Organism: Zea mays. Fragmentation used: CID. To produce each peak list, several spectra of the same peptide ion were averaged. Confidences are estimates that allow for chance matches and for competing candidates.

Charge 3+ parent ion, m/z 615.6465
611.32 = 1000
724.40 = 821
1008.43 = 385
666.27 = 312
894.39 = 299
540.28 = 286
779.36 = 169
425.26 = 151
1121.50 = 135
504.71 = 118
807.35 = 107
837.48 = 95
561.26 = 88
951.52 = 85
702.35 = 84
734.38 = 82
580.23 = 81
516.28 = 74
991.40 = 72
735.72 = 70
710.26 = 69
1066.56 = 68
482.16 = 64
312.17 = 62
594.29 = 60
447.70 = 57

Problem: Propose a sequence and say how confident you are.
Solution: ALHDDNLDNLLADIHR
Estimated confidence: high, 99%
Also possible: none in contention

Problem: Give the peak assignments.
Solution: y2 = 312.17; y3 = 425.26; b8^2 = 447.70; internal HDDN = 482.16; b9^2 = 504.71; y4 = 540.28; b10^2 = 561.26; y5-NH3 = 594.29; y5 = 611.32; b6 = 666.27; y6 = 724.40; b7 = 779.36; y7 = 837.48; b8 = 894.39; y8 = 951.52; b9-NH3 = 991.40; b9 = 1008.43; y9 = 1066.56; b10 = 1121.50

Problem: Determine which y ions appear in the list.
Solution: y2, y3, y4, y5, y6, y7, y8 and y9.